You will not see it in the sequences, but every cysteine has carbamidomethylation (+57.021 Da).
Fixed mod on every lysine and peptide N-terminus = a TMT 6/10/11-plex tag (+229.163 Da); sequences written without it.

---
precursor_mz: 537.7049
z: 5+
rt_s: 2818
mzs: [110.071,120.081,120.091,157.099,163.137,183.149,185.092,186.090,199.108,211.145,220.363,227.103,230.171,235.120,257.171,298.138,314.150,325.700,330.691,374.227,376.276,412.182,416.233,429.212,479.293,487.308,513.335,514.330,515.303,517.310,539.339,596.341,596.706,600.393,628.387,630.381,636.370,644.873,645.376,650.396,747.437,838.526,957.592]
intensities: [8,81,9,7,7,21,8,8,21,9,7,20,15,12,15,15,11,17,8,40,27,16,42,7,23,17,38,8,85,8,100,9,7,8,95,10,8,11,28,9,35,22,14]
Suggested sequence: GEVLPLPEANFPSFPLPHHK
Confidence: 99%
Molecular formula: C122[13C]8H196N28[15N]2O31
Intensity explained: 77%
Organism: Homo sapiens
Observed mass: 2683.488 Da
Stretches of unproven order: G1-E2, P5-L6, P7-F11, S13-F14, P15-L16
Ions assigned:
376.276	y1+
513.335	y2+
257.171	y2++
650.396	y3+
325.700	y3++
747.437	y4+
374.227	y4++
957.592	y6+
479.293	y6++
596.341	y8++
644.873	y9++
416.233	b2+
515.303	b3+
628.387	b4+
838.526	b6+
487.308	a3+
600.393	a4+
157.099	int PS-CO
183.149	int LP-CO
185.092	int PS
199.108	int PE-CO
211.145	int LP
227.103	int PE
235.120	int PH
298.138	int PEA
412.182	int PEAN
429.212	int PSFP
110.071	imm. H
120.081	imm. F
230.171	intact tag

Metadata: Species: Homo sapiens. Experimental condition: material: vitreous humor. Proteins were digested with trypsin. Acquisition details: instrument Orbitrap Exploris 480, fragmentation HCD.